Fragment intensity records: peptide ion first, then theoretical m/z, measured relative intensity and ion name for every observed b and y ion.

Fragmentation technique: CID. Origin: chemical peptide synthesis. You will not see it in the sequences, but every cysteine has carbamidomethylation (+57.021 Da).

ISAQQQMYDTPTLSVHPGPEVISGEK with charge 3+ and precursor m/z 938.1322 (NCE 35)
```text
(276.155 1) "y2"
(316.684 1) "y6++"
(333.177 1) "y3"
(381.206 1) "y7++"
(400.219 3) "b4"
(420.209 2) "y4"
(429.732 1) "y8++"
(458.243 1) "y9++"
(506.769 2) "y10++"
(528.278 7) "b5"
(533.293 2) "y5"
(575.299 4) "y11++"
(624.833 3) "y12++"
(632.361 2) "y6"
(656.336 10) "b6"
(668.349 5) "y13++"
(724.891 2) "y14++"
(761.404 2) "y7"
(775.415 4) "y15++"
(787.377 9) "b7"
(823.941 37) "y16++"
(858.457 2) "y8"
(874.465 72) "y17++"
(900.933 17) "b16++"
(915.478 5) "y9"
(931.978 2) "y18++"
(949.459 1) "b17++"
(950.440 3) "b8"
(977.970 1) "b18++"
(1012.531 25) "y10"
(1013.510 100) "y19++"
(1026.496 1) "b19++"
(1065.467 8) "b9"
(1079.030 78) "y20++"
(1091.018 1) "b20++"
(1140.552 3) "b21++"
(1143.060 45) "y21++"
(1149.590 11) "y11"
(1166.515 6) "b10"
(1197.094 1) "b22++"
(1207.089 34) "y22++"
(1240.610 1) "b23++"
(1248.658 1) "y12"
(1271.118 5) "y23++"
(1306.637 5) "y24++"
(1335.690 3) "y13"
(1350.153 2) "y25++"
(1364.615 1) "b12"
(1448.774 1) "y14"
(1477.699 1) "b13"
(1549.822 1) "y15"
(1646.875 1) "y16"
(1663.800 1) "b15"
(1747.922 1) "y17"
(1800.859 1) "b16"
```

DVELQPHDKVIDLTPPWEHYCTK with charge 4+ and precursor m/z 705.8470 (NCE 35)
```text
(215.103 7) "b2"
(248.160 1) "y2"
(286.131 1) "y4++"
(344.145 17) "b3"
(354.660 2) "y5++"
(354.845 2) "b9+++"
(374.168 1) "y8+++"
(406.518 1) "y9+++"
(408.191 2) "y3"
(410.203 2) "b7++"
(419.182 1) "y6++"
(425.563 2) "b11+++"
(440.201 1) "y10+++"
(457.229 15) "b4"
(501.600 2) "b13+++"
(512.221 2) "y7++"
(516.238 1) "y12+++"
(531.764 11) "b9++"
(535.282 1) "b14+++"
(560.748 7) "y8++"
(567.633 16) "b15+++"
(571.254 5) "y4"
(581.299 32) "b10++"
(585.288 11) "b5"
(609.274 70) "y9++"
(637.841 27) "b11++"
(659.798 30) "y10++"
(667.996 8) "y16+++"
(682.341 6) "b6"
(695.354 17) "b12++"
(708.313 5) "y5"
(713.682 7) "y17+++"
(716.340 11) "y11++"
(750.711 2) "b19+++"
(751.896 19) "b13++"
(773.853 75) "y12++"
(788.720 8) "y19+++"
(802.420 27) "b14++"
(805.066 8) "b20+++"
(819.400 6) "b7"
(826.414 39) "y20+++"
(830.395 60) "y13++"
(837.356 10) "y6"
(850.946 4) "b15++"
(858.409 5) "b21+++"
(869.428 100) "y21+++"
(879.930 9) "y14++"
(899.473 4) "b16++"
(902.451 2) "y22+++"
(934.427 6) "b8"
(943.977 7) "y15++"
(992.512 3) "b17++"
(1001.491 4) "y16++"
(1023.435 2) "y7"
(1057.034 2) "b18++"
(1062.521 4) "b9"
(1070.020 1) "y17++"
(1118.546 6) "y18++"
(1120.488 8) "y8"
(1125.563 1) "b19++"
(1161.590 4) "b10"
(1182.576 1) "y19++"
(1217.541 14) "y9"
(1239.118 1) "y20++"
(1274.674 1) "b11"
(1287.110 1) "b21++"
(1303.639 1) "y21++"
(1318.589 1) "y10"
(1337.634 1) "b22++"
(1389.701 4) "b12"
(1431.673 1) "y11"
(1502.785 1) "b13"
(1546.699 1) "y12"
(1603.833 1) "b14"
```

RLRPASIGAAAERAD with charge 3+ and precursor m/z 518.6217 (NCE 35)
```text
(181.095 1) "y3++"
(205.082 6) "y2"
(213.650 4) "b3++"
(262.177 2) "b4++"
(270.192 3) "b2"
(281.135 12) "y5++"
(297.695 3) "b5++"
(316.654 2) "y6++"
(341.211 17) "b6++"
(352.172 4) "y7++"
(361.183 29) "y3"
(380.683 4) "y8++"
(397.753 7) "b7++"
(426.264 16) "b8++"
(426.294 16) "b3"
(437.225 3) "y9++"
(461.783 29) "b9++"
(480.741 100) "y10++"
(490.226 19) "y4"
(497.301 41) "b10++"
(516.259 1) "y11++"
(523.346 1) "b4"
(532.820 34) "b11++"
(561.263 31) "y5"
(564.786 6) "y12++"
(594.383 4) "b5"
(597.341 82) "b12++"
(632.300 36) "y6"
(642.836 6) "y13++"
(675.392 4) "b13++"
(681.415 5) "b6"
(699.378 18) "y14++"
(703.337 20) "y7"
(710.910 12) "b14++"
(760.358 44) "y8"
(794.500 2) "b7"
(851.521 1) "b8"
(873.442 6) "y9"
(922.558 1) "b9"
(960.474 4) "y10"
(993.595 1) "b10"
(1031.512 1) "y11"
(1064.632 1) "b11"
(1128.564 6) "y12"
```

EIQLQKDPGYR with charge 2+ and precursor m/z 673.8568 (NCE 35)
```text
(243.134 1) "b2"
(304.145 1) "y5++"
(338.182 1) "y2"
(368.193 1) "y6++"
(370.719 1) "b6++"
(371.193 2) "b3"
(395.204 1) "y3"
(428.232 3) "b7++"
(432.222 1) "y7++"
(484.277 1) "b4"
(488.764 1) "y8++"
(492.257 100) "y4"
(552.793 4) "y9++"
(607.283 6) "y5"
(609.336 6) "y10++"
(612.335 3) "b5"
(735.378 6) "y6"
(740.430 1) "b6"
(855.457 74) "b7"
(863.437 6) "y7"
(976.521 4) "y8"
(1104.580 1) "y9"
(1172.595 1) "b10"
(1217.664 1) "y10"
```

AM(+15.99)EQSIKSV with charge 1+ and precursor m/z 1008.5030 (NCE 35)
```text
(333.213 13) "y3"
(348.122 11) "b3"
(446.297 11) "y4"
(476.181 23) "b4"
(533.329 19) "y5"
(563.213 21) "b5"
(661.388 17) "y6"
(676.297 79) "b6"
(790.430 18) "y7"
(804.392 16) "b7"
(891.424 100) "b8"
(937.466 1) "y8"
```

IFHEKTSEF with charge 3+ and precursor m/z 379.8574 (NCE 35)
```text
(166.086 46) "y1"
(199.613 2) "b3++"
(261.160 2) "b2"
(264.134 1) "b4++"
(295.129 1) "y2"
(306.155 1) "y5++"
(328.182 1) "b5++"
(370.677 3) "y6++"
(378.706 1) "b6++"
(382.161 1) "y3"
(398.219 5) "b3"
(422.222 3) "b7++"
(439.206 3) "y7++"
(483.209 1) "y4"
(486.743 100) "b8++"
(512.740 56) "y8++"
(527.261 2) "b4"
(611.304 1) "y5"
(655.356 1) "b5"
(740.346 2) "y6"
(756.404 1) "b6"
(843.436 1) "b7"
(877.405 1) "y7"
```

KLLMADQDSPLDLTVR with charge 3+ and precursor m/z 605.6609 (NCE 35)
```text
(175.119 15) "y1"
(178.139 1) "b3++"
(188.121 1) "y3++"
(242.186 6) "b2"
(274.187 4) "y2"
(279.178 1) "b5++"
(302.177 3) "y5++"
(355.270 7) "b3"
(375.235 12) "y3"
(407.245 39) "y7++"
(450.761 10) "y8++"
(458.234 10) "b8++"
(486.311 8) "b4"
(488.319 27) "y4"
(501.750 29) "b9++"
(508.275 7) "y9++"
(550.276 11) "b10++"
(557.348 14) "b5"
(572.304 8) "y10++"
(603.346 1) "y5"
(664.332 17) "b12++"
(665.336 11) "y12++"
(672.375 7) "b6"
(716.430 10) "y6"
(720.874 10) "b13++"
(730.856 37) "y13++"
(771.398 8) "b14++"
(787.398 100) "y14++"
(800.433 12) "b7"
(813.483 28) "y7"
(820.932 10) "b15++"
(843.940 75) "y15++"
(900.515 4) "y8"
(915.460 4) "b8"
(1002.492 17) "b9"
(1015.542 2) "y9"
(1099.545 1) "b10"
(1143.600 1) "y10"
(1212.629 1) "b11"
(1258.627 1) "y11"
(1327.656 1) "b12"
(1460.705 1) "y13"
```

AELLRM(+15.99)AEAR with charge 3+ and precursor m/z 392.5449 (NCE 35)
```text
(175.119 1) "y1"
(188.103 1) "y3++"
(201.087 13) "b2"
(246.156 2) "y2"
(292.182 1) "b5++"
(297.139 1) "y5++"
(314.171 3) "b3"
(365.699 1) "b6++"
(375.190 6) "y6++"
(375.199 6) "y3"
(401.218 1) "b7++"
(427.255 1) "b4"
(431.732 18) "y7++"
(446.236 1) "y4"
(465.739 1) "b8++"
(488.274 100) "y8++"
(501.258 1) "b9++"
(552.795 4) "y9++"
(583.356 1) "b5"
(593.271 1) "y5"
(730.392 1) "b6"
(801.429 1) "b7"
(862.456 1) "y7"
```

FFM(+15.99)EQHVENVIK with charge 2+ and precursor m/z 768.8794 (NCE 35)
```text
(260.197 15) "y2"
(295.144 9) "b2"
(351.213 1) "y6++"
(359.265 7) "y3"
(418.673 1) "b6++"
(419.743 1) "y7++"
(442.180 18) "b3"
(468.208 1) "b7++"
(473.308 33) "y4"
(532.729 2) "b8++"
(548.293 8) "y9++"
(571.222 11) "b4"
(589.750 97) "b9++"
(602.351 54) "y5"
(621.811 100) "y10++"
(639.285 48) "b10++"
(695.345 25) "y11++"
(695.827 22) "b11++"
(699.281 14) "b5"
(701.419 48) "y6"
(836.340 28) "b6"
(838.478 90) "y7"
(935.408 41) "b7"
(966.537 37) "y8"
(1064.451 39) "b8"
(1095.579 47) "y9"
(1178.494 27) "b9"
(1242.615 14) "y10"
(1277.562 53) "b10"
(1389.683 1) "y11"
(1390.646 43) "b11"
```

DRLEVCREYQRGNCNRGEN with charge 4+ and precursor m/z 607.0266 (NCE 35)
```text
(238.117 1) "y4++"
(257.635 2) "b4++"
(262.103 1) "y2"
(272.135 9) "b2"
(295.138 1) "y5++"
(307.169 1) "b5++"
(310.492 1) "b7+++"
(319.125 1) "y3"
(353.506 1) "b8+++"
(359.493 1) "y9+++"
(375.153 1) "y6++"
(385.219 5) "b3"
(402.179 1) "y10+++"
(407.861 4) "b9+++"
(432.175 1) "y7++"
(450.547 1) "b10+++"
(456.534 2) "y11+++"
(465.235 16) "b7++"
(475.226 4) "y4"
(499.548 5) "y12+++"
(502.581 30) "b11+++"
(514.262 78) "b4"
(521.588 9) "b12+++"
(529.756 14) "b8++"
(538.736 13) "y9++"
(551.582 22) "y13+++"
(559.602 22) "b13+++"
(589.269 17) "y5"
(611.288 6) "b9++"
(613.330 20) "b5"
(637.948 100) "y15+++"
(650.960 23) "b15+++"
(675.317 79) "b10++"
(680.962 43) "y16+++"
(684.297 39) "y11++"
(702.994 4) "b16+++"
(718.657 38) "y17+++"
(722.001 8) "b17+++"
(748.818 42) "y12++"
(749.299 42) "y6"
(765.015 5) "b18+++"
(770.691 3) "y18+++"
(773.361 17) "b6"
(781.878 1) "b12++"
(838.900 1) "b13++"
(863.342 2) "y7"
(918.915 1) "b14++"
(920.364 9) "y8"
(929.462 1) "b7"
(956.418 1) "y15++"
(975.937 2) "b15++"
(1020.940 1) "y16++"
(1076.465 1) "y9"
(1082.498 1) "b17++"
(1204.524 1) "y10"
(1221.568 1) "b9"
(1367.587 1) "y11"
```

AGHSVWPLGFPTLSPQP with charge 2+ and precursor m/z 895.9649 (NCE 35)
```text
(266.125 1) "b3"
(341.182 15) "y3"
(353.157 1) "b4"
(428.214 10) "y4"
(452.225 5) "b5"
(453.235 1) "b9++"
(541.298 1) "y5"
(575.296 1) "b11++"
(625.819 1) "b12++"
(638.305 36) "b6"
(642.346 1) "y6"
(725.878 5) "b14++"
(735.357 1) "b7"
(739.398 57) "y7"
(774.404 2) "b15++"
(831.936 1) "y15++"
(838.433 100) "b16++"
(848.441 14) "b8"
(860.446 1) "y16++"
(886.467 11) "y8"
(905.463 5) "b9"
(943.488 11) "y9"
(1052.531 70) "b10"
(1056.572 1) "y10"
(1149.584 1) "b11"
(1153.625 50) "y11"
(1250.632 6) "b12"
(1339.704 11) "y12"
(1363.716 42) "b13"
(1438.773 1) "y13"
(1450.748 56) "b14"
(1525.805 1) "y14"
(1547.801 1) "b15"
(1675.859 1) "b16"
```

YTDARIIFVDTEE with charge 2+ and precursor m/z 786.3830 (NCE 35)
```text
(265.118 1) "b2"
(277.103 4) "y2"
(378.151 4) "y3"
(380.145 1) "b3"
(417.229 1) "b7++"
(451.182 1) "b4"
(493.178 27) "y4"
(540.298 2) "b9++"
(561.295 1) "y9++"
(592.246 18) "y5"
(596.814 2) "y10++"
(597.811 2) "b10++"
(607.283 3) "b5"
(648.335 5) "b11++"
(654.328 5) "y11++"
(712.856 22) "b12++"
(720.367 8) "b6"
(739.314 37) "y6"
(833.452 56) "b7"
(852.399 5) "y7"
(965.483 2) "y8"
(980.520 24) "b8"
(1079.588 100) "b9"
(1121.584 1) "y9"
(1192.621 2) "y10"
(1194.615 14) "b10"
(1295.663 8) "b11"
(1307.648 2) "y11"
(1408.695 1) "y12"
(1424.706 2) "b12"
```

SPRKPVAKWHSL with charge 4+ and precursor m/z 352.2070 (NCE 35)
```text
(110.071 1) "immonium H"
(132.102 5) "y1"
(157.101 11) "b4+++"
(171.100 1) "b3++"
(185.092 13) "b2"
(189.452 1) "b5+++"
(219.134 8) "y2"
(222.475 1) "b6+++"
(224.127 1) "y5+++"
(235.148 9) "b4++"
(246.154 1) "b7+++"
(247.806 1) "y6+++"
(271.640 6) "y4++"
(280.829 1) "y7+++"
(283.674 4) "b5++"
(288.852 4) "b8+++"
(313.180 36) "y8+++"
(333.208 7) "b6++"
(335.687 4) "y5++"
(341.193 72) "b3"
(350.878 1) "b9+++"
(356.193 1) "y3"
(368.727 9) "b7++"
(371.206 4) "y6++"
(396.565 49) "b10+++"
(407.912 4) "y10+++"
(420.740 5) "y7++"
(425.575 100) "b11+++"
(432.774 10) "b8++"
(440.263 19) "y11+++"
(469.266 30) "y8++"
(469.288 30) "b4"
(533.314 1) "y9++"
(542.272 4) "y4"
(566.341 1) "b5"
(594.343 3) "b10++"
(611.364 1) "y10++"
(665.409 1) "b6"
(670.367 1) "y5"
(736.446 1) "b7"
(741.404 1) "y6"
(840.473 1) "y7"
```

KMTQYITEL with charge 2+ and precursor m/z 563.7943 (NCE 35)
```text
(245.128 4) "b4++"
(260.143 6) "b2"
(261.145 12) "y2"
(361.190 6) "b3"
(362.192 59) "y3"
(383.202 4) "b6++"
(433.726 12) "b7++"
(475.276 29) "y4"
(489.249 83) "b4"
(498.247 92) "b8++"
(638.340 23) "y5"
(652.312 17) "b5"
(765.396 100) "b6"
(766.398 33) "y6"
(866.444 52) "b7"
(867.446 24) "y7"
(995.487 64) "b8"
(998.486 1) "y8"
```